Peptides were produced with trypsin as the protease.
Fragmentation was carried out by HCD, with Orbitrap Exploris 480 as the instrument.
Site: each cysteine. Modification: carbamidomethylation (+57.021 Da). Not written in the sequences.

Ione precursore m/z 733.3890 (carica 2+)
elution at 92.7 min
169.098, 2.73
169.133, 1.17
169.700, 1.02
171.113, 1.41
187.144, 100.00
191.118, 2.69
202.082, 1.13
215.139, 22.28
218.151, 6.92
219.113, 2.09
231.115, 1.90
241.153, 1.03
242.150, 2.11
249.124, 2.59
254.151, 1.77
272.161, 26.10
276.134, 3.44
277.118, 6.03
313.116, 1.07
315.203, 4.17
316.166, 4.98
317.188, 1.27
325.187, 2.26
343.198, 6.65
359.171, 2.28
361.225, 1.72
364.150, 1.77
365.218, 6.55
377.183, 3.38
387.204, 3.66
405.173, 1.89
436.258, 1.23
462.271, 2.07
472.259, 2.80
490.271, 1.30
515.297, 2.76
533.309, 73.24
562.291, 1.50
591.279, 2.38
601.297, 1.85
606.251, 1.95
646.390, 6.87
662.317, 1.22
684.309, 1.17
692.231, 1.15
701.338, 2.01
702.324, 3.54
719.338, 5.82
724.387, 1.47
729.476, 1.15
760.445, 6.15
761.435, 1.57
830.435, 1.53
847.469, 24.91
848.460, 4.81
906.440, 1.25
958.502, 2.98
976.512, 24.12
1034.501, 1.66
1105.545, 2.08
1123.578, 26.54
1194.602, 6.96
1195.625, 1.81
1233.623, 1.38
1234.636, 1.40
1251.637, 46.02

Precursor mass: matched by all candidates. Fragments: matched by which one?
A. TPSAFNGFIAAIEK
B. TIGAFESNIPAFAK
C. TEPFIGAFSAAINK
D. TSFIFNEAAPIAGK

Answer: B, TIGAFESNIPAFAK.

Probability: 0.99
Annotated peaks: 169.098: internal PA | 171.113: internal IG | 187.144: a2 | 191.118: internal AF-CO | 202.082: internal SN | 215.139: b2 | 218.151: y2 | 219.113: internal AF | 242.150: internal IGA | 249.124: internal FE-CO | 254.151: b3-H2O | 272.161: b3 | 276.134: internal GAF | 277.118: internal FE | 315.203: a4 | 316.166: internal PAF | 325.187: b4-H2O | 343.198: b4 | 364.150: internal FES | 365.218: y3 | 387.204: internal PAFA | 436.258: y4 | 462.271: a5 | 472.259: b5-H2O | 490.271: b5 | 533.309: y5 | 562.291: y10^2 | 601.297: b6-H2O | 646.390: y6 | 724.387: parent-H2O^2 | 830.435: y8-NH3 | 847.469: y8 | 958.502: y9-H2O | 976.512: y9 | 1123.578: y10 | 1233.623: y12-H2O | 1234.636: y12-H2O M+1 | 1251.637: y12